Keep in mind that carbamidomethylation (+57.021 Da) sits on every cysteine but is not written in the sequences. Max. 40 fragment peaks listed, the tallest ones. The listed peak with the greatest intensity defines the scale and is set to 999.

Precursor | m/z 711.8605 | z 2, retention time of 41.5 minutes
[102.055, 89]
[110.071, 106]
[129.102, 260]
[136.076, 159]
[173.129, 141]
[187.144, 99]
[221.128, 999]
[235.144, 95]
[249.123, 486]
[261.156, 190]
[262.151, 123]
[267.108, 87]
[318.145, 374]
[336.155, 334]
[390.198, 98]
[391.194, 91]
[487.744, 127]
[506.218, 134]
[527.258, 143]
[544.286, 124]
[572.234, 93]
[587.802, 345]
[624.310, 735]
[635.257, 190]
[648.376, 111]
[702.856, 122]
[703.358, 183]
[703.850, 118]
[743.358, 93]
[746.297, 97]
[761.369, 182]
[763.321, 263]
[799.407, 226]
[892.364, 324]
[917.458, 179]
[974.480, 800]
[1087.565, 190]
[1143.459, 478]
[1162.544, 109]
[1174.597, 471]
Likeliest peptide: TFSIGGVHPHENK [confident]
Calculated mass: 1421.7052 Da | Intensity explained: 73% | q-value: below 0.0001 | Neutral mass: 1421.706 Da
Marked peaks: 221.128 a2, 974.480 y9, 624.310 y5, 249.123 b2, 1174.597 y11, 318.145 b3-H2O, 587.802 y11(2+), 336.155 b3, 129.102 y1-H2O, 799.407 b8, 261.156 y2, 1087.565 y10, 703.358 precursor-H2O(2+)+i, 761.369 y6, 917.458 y8, 527.258 y4, 487.744 y9(2+), 544.286 y10(2+), 702.856 precursor-H2O(2+), 110.071 immonium H, 390.198 y3, 743.358 y6-H2O, 102.055 immonium E, 267.108 internal HE
Probably mixed in: VYRESYDDDVEQEDESR, charge 3, m/z 711.97; its peaks: 262.151 y2, 391.194 y3, 506.218 y4, 763.321 y6, 892.364 y7, 1143.459 b9

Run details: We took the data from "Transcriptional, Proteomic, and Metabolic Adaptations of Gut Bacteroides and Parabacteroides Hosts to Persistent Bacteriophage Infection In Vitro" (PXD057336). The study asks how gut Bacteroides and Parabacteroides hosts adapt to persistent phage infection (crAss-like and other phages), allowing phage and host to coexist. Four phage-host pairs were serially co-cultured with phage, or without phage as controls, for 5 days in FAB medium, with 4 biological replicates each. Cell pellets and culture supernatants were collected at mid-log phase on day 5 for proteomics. Digestion protease: trypsin. MS instrument: Orbitrap Exploris 480 | fragmentation: HCD.